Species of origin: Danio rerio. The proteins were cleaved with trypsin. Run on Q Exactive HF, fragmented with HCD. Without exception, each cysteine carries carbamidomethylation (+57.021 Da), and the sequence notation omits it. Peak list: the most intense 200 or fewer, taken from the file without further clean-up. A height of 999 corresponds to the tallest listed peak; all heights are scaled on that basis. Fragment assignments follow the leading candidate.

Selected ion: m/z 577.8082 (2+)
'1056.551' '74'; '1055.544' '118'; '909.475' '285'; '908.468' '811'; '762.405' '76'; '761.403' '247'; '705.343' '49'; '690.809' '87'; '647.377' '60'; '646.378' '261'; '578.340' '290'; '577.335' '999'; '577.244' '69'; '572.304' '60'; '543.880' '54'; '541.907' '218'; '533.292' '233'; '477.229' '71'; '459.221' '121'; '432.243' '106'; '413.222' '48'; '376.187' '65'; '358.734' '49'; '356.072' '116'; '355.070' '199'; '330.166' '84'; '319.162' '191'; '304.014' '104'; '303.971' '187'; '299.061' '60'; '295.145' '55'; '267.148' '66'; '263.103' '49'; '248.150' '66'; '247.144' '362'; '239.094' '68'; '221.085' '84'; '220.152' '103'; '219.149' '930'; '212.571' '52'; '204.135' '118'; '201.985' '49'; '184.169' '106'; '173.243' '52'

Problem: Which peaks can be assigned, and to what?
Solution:
  204.135 y2 +GK
  319.162 y3 +D
  432.243 y4 +I
  533.292 y5 +T
  267.148 y5^2+
  646.378 y6 +I
  761.403 y7 +D
  908.468 y8 +F
  1055.544 y9 +F
  247.144 b2 +VF
  219.149 a2
  263.103 internal FD
  295.145 internal FF
  330.166 internal DIT
  376.187 internal FDI
  220.152 a2 13C
  248.150 b2 13C
  647.377 y6 13C
  762.405 y7 13C
  909.475 y8 13C
  1056.551 y9 13C

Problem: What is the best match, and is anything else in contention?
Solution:
* VFFDITIDGK: very high, 99%

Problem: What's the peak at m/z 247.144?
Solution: It is b2 at m/z 247.144: the first 2 residues (VF), charge 1+.

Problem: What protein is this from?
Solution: Peptidyl-prolyl cis-trans isomerase (ppiab, Q6PC53), residues 6 to 15.

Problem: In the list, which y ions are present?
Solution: y2, y3, y4, y5, y6, y7, y8 and y9.